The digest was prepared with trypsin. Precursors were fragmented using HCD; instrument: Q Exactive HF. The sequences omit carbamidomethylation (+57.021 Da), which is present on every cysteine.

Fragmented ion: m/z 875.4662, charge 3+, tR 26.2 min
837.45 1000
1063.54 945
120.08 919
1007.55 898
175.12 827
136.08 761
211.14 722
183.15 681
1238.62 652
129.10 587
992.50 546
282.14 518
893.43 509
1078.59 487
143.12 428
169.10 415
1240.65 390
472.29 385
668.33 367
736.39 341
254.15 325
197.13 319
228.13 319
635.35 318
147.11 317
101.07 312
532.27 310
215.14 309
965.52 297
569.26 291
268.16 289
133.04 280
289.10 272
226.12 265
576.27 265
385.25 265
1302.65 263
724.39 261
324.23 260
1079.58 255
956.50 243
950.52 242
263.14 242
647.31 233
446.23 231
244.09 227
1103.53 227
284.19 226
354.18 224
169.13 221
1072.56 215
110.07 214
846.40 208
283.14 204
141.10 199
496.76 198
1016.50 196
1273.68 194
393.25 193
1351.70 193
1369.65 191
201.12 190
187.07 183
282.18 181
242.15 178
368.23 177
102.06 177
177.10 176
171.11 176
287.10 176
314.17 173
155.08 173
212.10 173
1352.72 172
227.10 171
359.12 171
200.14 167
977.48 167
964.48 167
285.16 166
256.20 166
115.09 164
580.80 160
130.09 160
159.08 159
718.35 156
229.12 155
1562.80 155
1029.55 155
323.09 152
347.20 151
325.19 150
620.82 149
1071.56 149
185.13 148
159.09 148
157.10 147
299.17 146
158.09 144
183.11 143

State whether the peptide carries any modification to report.
The answer is no.

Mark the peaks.
y7 (837.45), b11 (1063.54), y9 (1007.55), y1 (175.12), immonium Y (136.08), y11 (1238.62), b10 (992.50), b9 (893.43), y10 (1078.59), y4 (472.29), b6 (668.33), y6 (736.39), b2 (197.13), y4-NH3(2+) (228.13), y5 (635.35), int. PENLD (569.26), int. VAP (268.16), immonium C(cam) (133.04), int. CAG (289.10), int. PAG (226.12), y3 (385.25), y13-NH3(2+) (724.39), int. PLL (324.23), y8 (950.52), a2 (169.13), b13 (1273.68), y12 (1351.70), int. APL (282.18), int. AGI (242.15), y3-NH3 (368.23), immonium E (102.06), int. PAGV (325.19), int. AGVA (299.17), y1-NH3 (158.09)

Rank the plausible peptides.
VPENLDPAGVAPLLCAGITTYSPLR
How sure: probable
Also possible: none in contention

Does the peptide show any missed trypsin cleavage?
None.